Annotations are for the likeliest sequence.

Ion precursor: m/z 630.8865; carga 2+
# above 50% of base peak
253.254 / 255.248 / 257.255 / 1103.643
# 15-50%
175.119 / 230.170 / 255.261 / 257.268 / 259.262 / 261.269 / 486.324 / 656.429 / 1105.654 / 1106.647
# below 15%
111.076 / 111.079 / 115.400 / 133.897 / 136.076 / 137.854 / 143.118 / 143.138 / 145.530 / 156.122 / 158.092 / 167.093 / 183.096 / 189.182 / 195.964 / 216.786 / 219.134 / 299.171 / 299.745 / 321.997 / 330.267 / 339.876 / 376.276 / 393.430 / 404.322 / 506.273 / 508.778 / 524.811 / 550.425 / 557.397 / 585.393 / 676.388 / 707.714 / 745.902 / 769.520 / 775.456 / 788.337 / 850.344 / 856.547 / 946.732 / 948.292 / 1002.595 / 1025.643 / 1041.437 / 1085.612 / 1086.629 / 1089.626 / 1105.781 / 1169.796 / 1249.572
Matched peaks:
y1: 175.119
y6: 676.388
y7: 775.456
b2: 486.324
b3: 585.393
b4: 656.429
b5: 769.520
b6: 856.547
y1-NH3: 158.092
a1: 330.267
a3: 557.397
intact tag: 230.170
Assignment: K(tmt)QVALSMVR
Probability: 80%

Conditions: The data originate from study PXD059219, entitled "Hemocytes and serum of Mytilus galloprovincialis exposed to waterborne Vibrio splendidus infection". The sample was taken from Mytilus galloprovincialis. Sample conditions: run type: fraction series; material: hemocytes; tmt mix: 5 control and 5 Vibrio splendidus infected pools; fraction: high pH fraction 6. Digestion enzyme: trypsin. What were the spectra measured on? LTQ Orbitrap Elite.